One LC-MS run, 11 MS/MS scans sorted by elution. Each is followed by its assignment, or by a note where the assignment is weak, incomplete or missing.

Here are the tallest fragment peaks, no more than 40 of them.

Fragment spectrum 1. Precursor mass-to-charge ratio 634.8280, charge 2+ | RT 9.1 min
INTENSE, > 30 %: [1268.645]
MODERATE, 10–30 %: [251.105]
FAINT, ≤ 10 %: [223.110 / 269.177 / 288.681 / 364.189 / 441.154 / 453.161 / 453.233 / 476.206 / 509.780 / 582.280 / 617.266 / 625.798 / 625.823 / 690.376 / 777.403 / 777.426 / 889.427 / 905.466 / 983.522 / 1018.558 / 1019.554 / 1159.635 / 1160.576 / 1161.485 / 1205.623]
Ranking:
  SYLQSDSNVKK (prob. 0.90)
Modified residues: none
Formula: C54H89N15O20
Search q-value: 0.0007
Precursor neutral mass: 1267.641 Da
Matched peaks:
mz,ion
223.110,a2
251.105,b2
364.189,b3
453.233,y8^2
509.780,y9^2
625.823,p-18^2
690.376,y6
777.403,y7
905.466,y8
1018.558,y9
1019.554,y9 M+1
1268.645,p

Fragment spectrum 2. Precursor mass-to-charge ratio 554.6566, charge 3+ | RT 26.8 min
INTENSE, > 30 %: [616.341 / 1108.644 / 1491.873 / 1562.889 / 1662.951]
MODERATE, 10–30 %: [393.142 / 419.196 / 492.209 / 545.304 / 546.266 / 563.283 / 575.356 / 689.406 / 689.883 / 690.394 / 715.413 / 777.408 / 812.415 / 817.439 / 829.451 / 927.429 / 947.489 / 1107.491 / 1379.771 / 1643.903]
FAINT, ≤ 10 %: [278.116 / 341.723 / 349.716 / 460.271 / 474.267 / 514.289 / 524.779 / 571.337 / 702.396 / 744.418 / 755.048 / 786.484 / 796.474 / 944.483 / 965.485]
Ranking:
  VALKYDSVNKVNAIK (prob. 0.99)
Modified residues: none
Formula: C75H128N20O22
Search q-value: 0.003
Precursor neutral mass: 1660.948 Da
Matched peaks:
mz,ion
575.356,b5
689.883,y12^2
690.394,b6
777.408,b7
786.484,y7
1491.873,y13
1562.889,y14

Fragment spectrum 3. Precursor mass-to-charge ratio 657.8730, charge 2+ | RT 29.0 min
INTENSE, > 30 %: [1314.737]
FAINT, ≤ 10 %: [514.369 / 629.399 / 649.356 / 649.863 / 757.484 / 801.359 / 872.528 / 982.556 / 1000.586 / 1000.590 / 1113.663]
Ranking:
  SNLQDKDLILR (prob. 0.90)
Modified residues: none
Formula: C56H99N17O19
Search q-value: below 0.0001
Precursor neutral mass: 1313.731 Da
Matched peaks:
mz,ion
514.369,y4
629.399,y5
649.356,p-17^2
757.484,y6
801.359,b7
872.528,y7
982.556,y8-18
1000.586,y8
1113.663,y9
1314.737,p

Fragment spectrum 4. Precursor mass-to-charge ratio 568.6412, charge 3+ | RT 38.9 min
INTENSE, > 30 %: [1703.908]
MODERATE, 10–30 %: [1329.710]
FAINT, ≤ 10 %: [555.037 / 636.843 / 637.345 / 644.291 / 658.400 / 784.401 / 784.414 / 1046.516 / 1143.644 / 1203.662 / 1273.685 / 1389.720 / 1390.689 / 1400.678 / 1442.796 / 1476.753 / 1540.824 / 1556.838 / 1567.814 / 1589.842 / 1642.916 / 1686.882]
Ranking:
  FNIGEKLEDVRVER (prob. 0.90)
Modified residues: none
Formula: C74H122N22O24
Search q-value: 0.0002
Precursor neutral mass: 1702.902 Da
Matched peaks:
mz,ion
636.843,y10^2
658.400,y5
1046.516,b9
1143.644,y9
1329.710,y11
1442.796,y12
1556.838,y13
1703.908,p

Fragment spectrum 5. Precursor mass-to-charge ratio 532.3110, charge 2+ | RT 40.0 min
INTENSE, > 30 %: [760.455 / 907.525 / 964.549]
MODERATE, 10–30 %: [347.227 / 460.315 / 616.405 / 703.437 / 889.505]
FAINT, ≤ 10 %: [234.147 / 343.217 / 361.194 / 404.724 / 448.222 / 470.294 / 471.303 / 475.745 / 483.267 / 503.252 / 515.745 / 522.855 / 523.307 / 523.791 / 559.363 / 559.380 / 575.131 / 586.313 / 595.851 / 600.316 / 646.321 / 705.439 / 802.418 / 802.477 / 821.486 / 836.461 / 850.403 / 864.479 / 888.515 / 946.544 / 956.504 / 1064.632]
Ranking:
  VGFGSGVIISK (prob. 0.99)
Modified residues: none
Formula: C49H82N12O14
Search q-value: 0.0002
Precursor neutral mass: 1062.607 Da
Matched peaks:
mz,ion
234.147,y2
343.217,y7-18^2
347.227,y3
361.194,b4
448.222,b5
460.315,y4
523.307,p-18^2
523.791,p-17^2
559.380,y5
616.405,y6
703.437,y7
760.455,y8
889.505,y9-18
907.525,y9
946.544,y10-18
964.549,y10

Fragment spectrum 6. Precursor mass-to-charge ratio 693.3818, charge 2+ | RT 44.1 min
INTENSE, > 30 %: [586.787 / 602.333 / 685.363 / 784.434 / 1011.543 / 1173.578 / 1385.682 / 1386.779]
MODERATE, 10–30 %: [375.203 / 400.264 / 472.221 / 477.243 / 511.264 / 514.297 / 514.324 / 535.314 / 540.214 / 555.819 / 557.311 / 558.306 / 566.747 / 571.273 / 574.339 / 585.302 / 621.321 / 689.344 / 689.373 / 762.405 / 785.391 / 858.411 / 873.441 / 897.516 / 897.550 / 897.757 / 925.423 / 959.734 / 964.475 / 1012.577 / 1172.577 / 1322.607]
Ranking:
  AGFVNIVGNPNVGK (prob. 0.90)
Modified residues: none
Formula: C62H100N18O18
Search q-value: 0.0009
Precursor neutral mass: 1384.749 Da
Matched peaks:
mz,ion
375.203,b4
472.221,b5-17
514.297,y5
555.819,y11^2
574.339,a6
585.302,b6-17
602.333,b6
685.363,y7
784.434,y8
897.516,y9
1011.543,y10

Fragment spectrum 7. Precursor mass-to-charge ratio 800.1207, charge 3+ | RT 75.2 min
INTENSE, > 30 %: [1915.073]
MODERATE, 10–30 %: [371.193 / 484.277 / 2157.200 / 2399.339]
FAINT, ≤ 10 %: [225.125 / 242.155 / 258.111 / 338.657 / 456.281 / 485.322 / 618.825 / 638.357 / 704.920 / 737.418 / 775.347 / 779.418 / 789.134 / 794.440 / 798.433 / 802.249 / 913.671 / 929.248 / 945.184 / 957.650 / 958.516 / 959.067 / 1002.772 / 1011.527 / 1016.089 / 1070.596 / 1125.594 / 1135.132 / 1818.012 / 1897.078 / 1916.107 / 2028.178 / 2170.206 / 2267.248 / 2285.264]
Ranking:
  IQEIPGVTATETLISLEQSIKK (prob. 0.90)
Modified residues: none
Formula: C106H184N26O36
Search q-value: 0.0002
Precursor neutral mass: 2397.340 Da
Matched peaks:
mz,ion
225.125,b2-17
258.111,int. QE
371.193,b3
456.281,a4
484.277,b4
638.357,b6
737.418,b7
794.440,p-17^3
1070.596,y20-17^2
1818.012,y17
1897.078,y18-18
1915.073,y18
2157.200,y20
2267.248,y21-18
2285.264,y21

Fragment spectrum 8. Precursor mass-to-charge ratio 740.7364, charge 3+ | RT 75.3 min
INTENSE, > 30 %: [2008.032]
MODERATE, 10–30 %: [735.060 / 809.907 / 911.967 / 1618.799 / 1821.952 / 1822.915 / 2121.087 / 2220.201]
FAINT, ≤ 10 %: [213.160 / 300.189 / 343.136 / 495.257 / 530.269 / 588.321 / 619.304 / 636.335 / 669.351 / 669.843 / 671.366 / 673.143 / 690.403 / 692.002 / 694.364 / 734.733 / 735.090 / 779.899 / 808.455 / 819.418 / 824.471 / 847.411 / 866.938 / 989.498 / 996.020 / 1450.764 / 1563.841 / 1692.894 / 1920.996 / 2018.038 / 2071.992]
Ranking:
  VLSVEELLYAATLTNDNARK (prob. 0.90)
Modified residues: none
Formula: C97H162N26O33
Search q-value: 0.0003
Precursor neutral mass: 2219.187 Da
Matched peaks:
mz,ion
213.160,b2
300.189,b3
669.351,y12^2
734.733,p-18^3
735.060,p-17^3
996.020,y18-17^2
1450.764,y13
1563.841,y14
1692.894,y15
1821.952,y16
1920.996,y17
2008.032,y18
2121.087,y19

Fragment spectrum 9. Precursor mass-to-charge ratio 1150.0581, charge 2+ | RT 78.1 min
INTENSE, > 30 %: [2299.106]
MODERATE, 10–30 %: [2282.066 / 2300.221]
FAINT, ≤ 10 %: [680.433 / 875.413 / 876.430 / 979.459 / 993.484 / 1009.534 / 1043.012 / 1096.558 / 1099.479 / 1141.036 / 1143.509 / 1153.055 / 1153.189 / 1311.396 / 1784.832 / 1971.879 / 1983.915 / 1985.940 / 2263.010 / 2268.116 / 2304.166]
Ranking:
  TILWNGPAGVFEFDNFTAGSR (prob. 0.60)
Precursor neutral mass: 2298.102 Da
Matched peaks:
mz,ion
1009.534,b10
1043.012,y19^2
1141.036,p-18^2
1143.509,y10
1971.879,y18
2299.106,p

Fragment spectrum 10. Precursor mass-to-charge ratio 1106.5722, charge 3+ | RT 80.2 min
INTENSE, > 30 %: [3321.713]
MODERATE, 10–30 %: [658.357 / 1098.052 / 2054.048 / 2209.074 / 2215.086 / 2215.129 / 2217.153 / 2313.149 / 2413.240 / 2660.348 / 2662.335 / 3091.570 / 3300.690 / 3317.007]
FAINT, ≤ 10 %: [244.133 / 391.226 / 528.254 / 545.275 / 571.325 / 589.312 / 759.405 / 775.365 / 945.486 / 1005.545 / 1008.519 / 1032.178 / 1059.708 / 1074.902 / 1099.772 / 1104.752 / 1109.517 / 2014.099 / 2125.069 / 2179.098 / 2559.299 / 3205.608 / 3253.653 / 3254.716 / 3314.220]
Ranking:
  ILGM[+15.9949]NITFVTSAPTDEEGYALLKEFGLPFK (prob. 0.90)
Modified residues: oxidation on M4
Formula: C154H237N33O46S
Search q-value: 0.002
Precursor neutral mass: 3316.695 Da
Matched peaks:
mz,ion
528.254,b5-17
545.275,b5
658.357,b6
759.405,b7
1005.545,b9
1098.052,y20-17^2
2054.048,y18
2125.069,y19
2313.149,y21
2559.299,y23
2660.348,y24

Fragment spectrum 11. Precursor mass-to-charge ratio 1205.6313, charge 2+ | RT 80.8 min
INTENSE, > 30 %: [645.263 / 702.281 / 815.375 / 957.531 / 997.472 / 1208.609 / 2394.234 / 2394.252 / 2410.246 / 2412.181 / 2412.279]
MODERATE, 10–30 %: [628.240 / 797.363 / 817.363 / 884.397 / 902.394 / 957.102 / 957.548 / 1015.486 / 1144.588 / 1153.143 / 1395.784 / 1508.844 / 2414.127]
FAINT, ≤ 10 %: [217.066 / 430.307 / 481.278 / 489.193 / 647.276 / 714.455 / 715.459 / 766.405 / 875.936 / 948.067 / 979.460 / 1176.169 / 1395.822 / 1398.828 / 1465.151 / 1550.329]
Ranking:
  [-17.0265]-QYQNQGLSLPDLINEGNLGLIK (prob. 0.90)
Modified residues: cyclisation to pyroglutamate on the N-terminus
Formula: C107H172N28O35
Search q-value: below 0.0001
Precursor neutral mass: 2409.248 Da
Matched peaks:
mz,ion
430.307,y4
628.240,b5-17
645.263,b5
702.281,b6
714.455,y7
797.363,b7-18
815.375,b7
884.397,b8-18
902.394,b8
957.531,y9
997.472,b9-18
1015.486,b9
1395.784,y13
1508.844,y14
2410.246,p

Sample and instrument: Digest: trypsin. Instrument of acquisition: timsTOF Pro.